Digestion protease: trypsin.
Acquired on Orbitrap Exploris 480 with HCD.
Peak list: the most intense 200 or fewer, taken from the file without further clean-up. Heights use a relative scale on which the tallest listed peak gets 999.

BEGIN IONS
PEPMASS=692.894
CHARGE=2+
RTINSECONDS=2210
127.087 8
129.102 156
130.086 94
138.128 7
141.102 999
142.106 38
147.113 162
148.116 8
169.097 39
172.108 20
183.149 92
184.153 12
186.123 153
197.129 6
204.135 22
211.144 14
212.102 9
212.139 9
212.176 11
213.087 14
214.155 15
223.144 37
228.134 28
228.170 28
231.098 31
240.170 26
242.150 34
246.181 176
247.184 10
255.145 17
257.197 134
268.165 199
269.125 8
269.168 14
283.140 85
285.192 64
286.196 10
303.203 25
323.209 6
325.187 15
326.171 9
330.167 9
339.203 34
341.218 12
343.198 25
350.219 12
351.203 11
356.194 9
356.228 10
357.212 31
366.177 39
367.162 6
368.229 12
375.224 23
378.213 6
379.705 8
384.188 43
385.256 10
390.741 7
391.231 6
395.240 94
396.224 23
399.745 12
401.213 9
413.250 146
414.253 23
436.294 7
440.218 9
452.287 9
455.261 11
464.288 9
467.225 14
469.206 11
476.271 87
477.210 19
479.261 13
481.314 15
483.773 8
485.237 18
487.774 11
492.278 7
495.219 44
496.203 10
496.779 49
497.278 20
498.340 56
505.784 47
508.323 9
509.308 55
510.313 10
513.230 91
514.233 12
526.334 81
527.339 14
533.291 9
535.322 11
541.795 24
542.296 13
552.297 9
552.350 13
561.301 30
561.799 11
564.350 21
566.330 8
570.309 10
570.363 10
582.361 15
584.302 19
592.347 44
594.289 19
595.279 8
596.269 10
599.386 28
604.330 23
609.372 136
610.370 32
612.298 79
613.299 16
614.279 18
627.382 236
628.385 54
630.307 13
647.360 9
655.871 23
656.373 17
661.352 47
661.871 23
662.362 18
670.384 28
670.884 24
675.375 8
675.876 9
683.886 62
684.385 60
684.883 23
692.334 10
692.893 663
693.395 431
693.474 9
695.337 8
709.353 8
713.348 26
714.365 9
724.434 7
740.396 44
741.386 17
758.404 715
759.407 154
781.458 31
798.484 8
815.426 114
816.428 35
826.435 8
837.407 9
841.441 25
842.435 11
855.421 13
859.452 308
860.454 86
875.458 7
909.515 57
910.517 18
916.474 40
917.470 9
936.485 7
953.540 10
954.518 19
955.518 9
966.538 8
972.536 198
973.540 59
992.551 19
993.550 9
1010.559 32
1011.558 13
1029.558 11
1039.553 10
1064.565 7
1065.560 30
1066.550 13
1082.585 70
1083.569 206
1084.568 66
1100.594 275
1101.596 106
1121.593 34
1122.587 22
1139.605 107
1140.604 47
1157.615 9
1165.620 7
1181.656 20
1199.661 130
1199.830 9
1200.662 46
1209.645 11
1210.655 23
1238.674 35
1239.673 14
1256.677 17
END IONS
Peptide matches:
- (cam)-KVQLTPGQTEVK	0.85
- other	0.15
PTMs: carbamidomethylation on the N-terminus; Intensity explained: 73%; Neutral mass: 1383.773 Da
Peak annotations: 129.102 (y1-H2O), 130.086 (y1-NH3), 147.113 (y1), 148.116 (y1 isotope), 186.123 (b1), 213.087 (internal TE-H2O), 214.155 (internal QL-CO), 228.134 (internal VQ), 228.170 (y2-H2O), 231.098 (internal TE), 242.150 (internal QL), 246.181 (y2), 247.184 (y2 isotope), 257.197 (a2), 268.165 (b2-NH3), 269.168 (b2-NH3 isotope), 283.140 (internal PGQ), 285.192 (b2), 286.196 (b2 isotope), 325.187 (internal QLT-H2O), 330.167 (internal TEV), 341.218 (internal VQL), 343.198 (internal QLT), 357.212 (y3-H2O), 375.224 (y3), 379.705 (y7^2+), 384.188 (internal TPGQ), 385.256 (a3), 391.231 (b7^2+), 395.240 (b3-H2O), 396.224 (b3-NH3), 413.250 (b3), 414.253 (b3 isotope), 455.261 (b8^2+), 476.271 (y4), 496.779 (b9-H2O^2+), 497.278 (b9-H2O^2+ isotope), 498.340 (a4), 505.784 (b9^2+), 508.323 (b4-H2O), 509.308 (b4-NH3), 510.313 (b4-NH3 isotope), 513.230 (internal PGQTE), 514.233 (internal PGQTE isotope), 526.334 (b4), 527.339 (b4 isotope), 541.795 (y10-H2O^2+), 542.296 (y10-H2O^2+ isotope), 561.301 (b10-H2O^2+), 561.799 (b10-H2O^2+ isotope), 570.309 (b10^2+), 599.386 (a5), 604.330 (y5), 609.372 (b5-H2O), 610.370 (b5-H2O isotope), 612.298 (internal PGQTEV), 613.299 (internal PGQTEV isotope), 627.382 (b5), 628.385 (b5 isotope), 661.352 (y6), 683.886 (parent-H2O^2+), 684.385 (parent-H2O^2+ isotope), 684.883 (parent-H2O^2+ 2nd isotope), 692.893 (parent^2+), 693.395 (parent^2+ isotope), 724.434 (b6), 740.396 (y7-H2O), 758.404 (y7), 759.407 (y7 isotope), 781.458 (b7), 841.441 (y8-H2O), 859.452 (y8), 860.454 (y8 isotope), 909.515 (b8), 910.517 (b8 isotope), 954.518 (y9-H2O), 955.518 (y9-H2O isotope), 972.536 (y9), 973.540 (y9 isotope), 992.551 (b9-H2O), 993.550 (b9-H2O isotope), 1010.559 (b9), 1011.558 (b9 isotope), 1082.585 (y10-H2O), 1083.569 (y10-NH3), 1084.568 (y10-NH3 isotope), 1100.594 (y10), 1101.596 (y10 isotope), 1121.593 (b10-H2O), 1122.587 (b10-H2O isotope), 1139.605 (b10), 1140.604 (b10 isotope), 1181.656 (y11-H2O), 1199.661 (y11), 1200.662 (y11 isotope), 1238.674 (b11), 1239.673 (b11 isotope)